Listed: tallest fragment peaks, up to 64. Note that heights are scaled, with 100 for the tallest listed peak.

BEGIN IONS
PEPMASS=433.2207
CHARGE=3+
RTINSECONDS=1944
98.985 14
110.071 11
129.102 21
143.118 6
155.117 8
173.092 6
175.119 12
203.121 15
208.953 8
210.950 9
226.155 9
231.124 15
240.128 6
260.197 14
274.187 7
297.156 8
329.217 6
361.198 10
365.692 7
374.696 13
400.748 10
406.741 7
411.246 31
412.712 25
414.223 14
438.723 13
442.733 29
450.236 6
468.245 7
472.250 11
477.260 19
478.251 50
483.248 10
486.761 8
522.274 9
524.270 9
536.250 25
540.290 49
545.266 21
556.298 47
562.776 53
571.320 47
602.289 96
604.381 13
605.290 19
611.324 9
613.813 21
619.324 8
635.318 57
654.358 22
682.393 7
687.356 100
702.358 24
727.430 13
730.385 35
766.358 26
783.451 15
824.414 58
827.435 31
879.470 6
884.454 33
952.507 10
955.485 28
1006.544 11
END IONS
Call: ADGVAGPKGPSGER (0.99)
Modified residues: none; Elemental formula: C53H88N18O20; Error: -1.5 ppm; Intensity explained: 33%; Protein match: Collagen alpha-1(I) chain (Col1a1, P11087); Position in protein: 487-500; Taxon: Mus musculus; Precursor neutral mass: 1296.640 Da; Cleavage: one end was not made by the enzyme; Residues the ladder does not order: G3-V4, P10-E13
Annotation:
y(6) 602.289
y(10)^2+ 478.251
y(12)^2+ 556.298
y(7) 730.385
y(9) 884.454
y(8) 827.435
y(9)^2+ 442.733
y(10) 955.485
y(5) 545.266
y(13)^2+ 613.813
y(13)-NH3^2+ 605.290
y(8)^2+ 414.223
y(1) 175.119
y(7)^2+ 365.692

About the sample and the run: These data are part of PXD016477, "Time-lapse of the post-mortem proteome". Organism of origin: Mus musculus. The sample: strain: CBB6F1; material: mandible (dentary); genotype: wild type; treatment: post-mortem at 21 °C; time: 24 h post-mortem. The digesting enzyme was trypsin. Recorded on Q Exactive.